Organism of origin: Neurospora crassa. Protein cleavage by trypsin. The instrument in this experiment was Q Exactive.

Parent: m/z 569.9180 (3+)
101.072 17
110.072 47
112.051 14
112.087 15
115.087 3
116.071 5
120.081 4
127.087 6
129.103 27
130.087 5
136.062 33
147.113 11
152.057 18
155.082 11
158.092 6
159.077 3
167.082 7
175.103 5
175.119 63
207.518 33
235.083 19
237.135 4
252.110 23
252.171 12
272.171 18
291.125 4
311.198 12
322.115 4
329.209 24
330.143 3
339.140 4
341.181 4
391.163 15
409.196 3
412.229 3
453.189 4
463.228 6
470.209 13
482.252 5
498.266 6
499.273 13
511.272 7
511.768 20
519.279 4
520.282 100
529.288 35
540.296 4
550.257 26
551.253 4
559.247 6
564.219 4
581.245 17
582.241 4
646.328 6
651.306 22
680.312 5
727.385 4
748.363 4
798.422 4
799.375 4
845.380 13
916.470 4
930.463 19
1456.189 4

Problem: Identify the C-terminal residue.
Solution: Arginine, R.

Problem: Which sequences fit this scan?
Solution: NHSNQVLS[Phospho]PTSSNSR, probability 99%

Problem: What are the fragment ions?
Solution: 175.119 (y1), 110.072 (imm. H), 550.257 (y5), 252.110 (b2), 651.306 (y6), 235.083 (b2-NH3), 930.463 (y9-H3PO4), 581.245 (b5), 101.072 (imm. Q), 112.087 (imm. R-NH3), 463.228 (y4), 158.092 (y1-NH3), 680.312 (b6), 564.219 (b5-NH3), 291.125 (b5²⁺), 453.189 (b4), 748.363 (y7), 339.140 (b3), 322.115 (b3-NH3), 330.143 (int(SNQ)), 409.196 (y8-H3PO4²⁺)

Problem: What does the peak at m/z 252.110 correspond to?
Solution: m/z 252.110 is b2: the first 2 residues (NH), charge 1+.

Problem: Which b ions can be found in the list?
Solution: b2, b3, b4, b5 and b6.

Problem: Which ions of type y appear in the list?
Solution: y1, y4, y5, y6 and y7.

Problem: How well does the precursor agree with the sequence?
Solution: Calculated m/z: 569.9197; error: -3.0 ppm.